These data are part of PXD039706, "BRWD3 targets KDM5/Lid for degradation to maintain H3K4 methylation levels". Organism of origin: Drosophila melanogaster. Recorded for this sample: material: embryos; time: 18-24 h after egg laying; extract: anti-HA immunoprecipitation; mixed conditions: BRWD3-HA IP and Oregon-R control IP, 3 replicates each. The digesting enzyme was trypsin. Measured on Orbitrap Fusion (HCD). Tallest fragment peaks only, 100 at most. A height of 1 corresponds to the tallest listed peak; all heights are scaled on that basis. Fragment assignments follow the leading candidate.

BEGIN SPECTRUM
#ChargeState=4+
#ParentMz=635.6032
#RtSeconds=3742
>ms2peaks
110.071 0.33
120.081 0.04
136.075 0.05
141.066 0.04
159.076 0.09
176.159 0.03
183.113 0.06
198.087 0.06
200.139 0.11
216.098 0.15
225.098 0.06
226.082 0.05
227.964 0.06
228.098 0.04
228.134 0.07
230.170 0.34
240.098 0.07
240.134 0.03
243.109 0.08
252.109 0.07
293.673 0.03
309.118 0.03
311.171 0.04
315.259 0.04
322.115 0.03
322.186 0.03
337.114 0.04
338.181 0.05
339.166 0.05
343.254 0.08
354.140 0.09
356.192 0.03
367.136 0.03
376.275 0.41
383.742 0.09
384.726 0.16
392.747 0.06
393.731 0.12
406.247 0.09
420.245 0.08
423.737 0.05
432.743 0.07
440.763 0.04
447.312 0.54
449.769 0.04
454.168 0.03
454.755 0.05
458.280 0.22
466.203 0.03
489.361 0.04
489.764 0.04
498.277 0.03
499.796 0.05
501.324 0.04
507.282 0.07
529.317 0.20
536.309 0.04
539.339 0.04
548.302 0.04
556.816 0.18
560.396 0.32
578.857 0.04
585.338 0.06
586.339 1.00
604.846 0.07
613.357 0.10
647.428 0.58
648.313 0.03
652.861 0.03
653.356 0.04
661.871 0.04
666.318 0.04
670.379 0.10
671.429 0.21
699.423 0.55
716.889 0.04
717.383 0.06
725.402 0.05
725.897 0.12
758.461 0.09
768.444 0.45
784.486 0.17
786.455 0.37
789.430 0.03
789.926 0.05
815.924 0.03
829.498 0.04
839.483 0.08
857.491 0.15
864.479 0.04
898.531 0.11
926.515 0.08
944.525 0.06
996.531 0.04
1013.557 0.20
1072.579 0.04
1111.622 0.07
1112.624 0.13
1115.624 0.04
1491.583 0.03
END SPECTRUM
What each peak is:
586.34,b4
647.43,y4
699.42,b5
447.31,y2
768.44,b6-H2O
376.28,y1
786.46,b6
230.17,intact tag
110.07,Imm-H
560.40,y3
458.28,b2
671.43,a5
1013.56,y7
529.32,b3
556.82,y8^2
784.49,y5
216.10,int. SQ
857.49,b7
1112.62,y8
725.90,y11-NH3^2
898.53,y6
200.14,int. NL-CO
670.38,y10^2
613.36,y9^2
758.46,a6
159.08,int. SA
383.74,y5-H2O^2
839.48,b7-H2O
343.25,b1
243.11,int. QN
926.52,b8-H2O
507.28,y7^2
252.11,int. NH
228.13,int. NL
604.85,y9-NH3^2
225.10,int. HS
944.53,b8
392.75,y5^2
198.09,int. SQ-H2O
789.93,y12-NH3^2
725.40,y11-H2O^2
338.18,int. HSI
449.77,y6^2
1072.58,b9
440.76,y6-H2O^2
315.26,a1
501.32,a3
996.53,y7-NH3
829.50,a7
141.07,int. SA-H2O
548.30,y8-NH3^2
661.87,y10-NH3^2
466.20,int. VDNH
356.19,int. QNL
789.43,y12-H2O^2
498.28,y7-H2O^2
367.14,int. DNH
454.17,int. DNHS
Best hit: [TMT6plex]-IDAGLSASQQNLVDNHSIAK[TMT6plex] - 0.99
Modifications: a TMT 6/10/11-plex tag on the N-terminus and a TMT 6/10/11-plex tag on K20 | Monoisotopic mass: 2538.3808 Da | Share of listed intensity explained: 81% | Bond coverage: 19 of 19 | Protein: Spectrin alpha chain (alpha-Spec, P13395) | Position in protein: 1027-1046 | Species: Drosophila melanogaster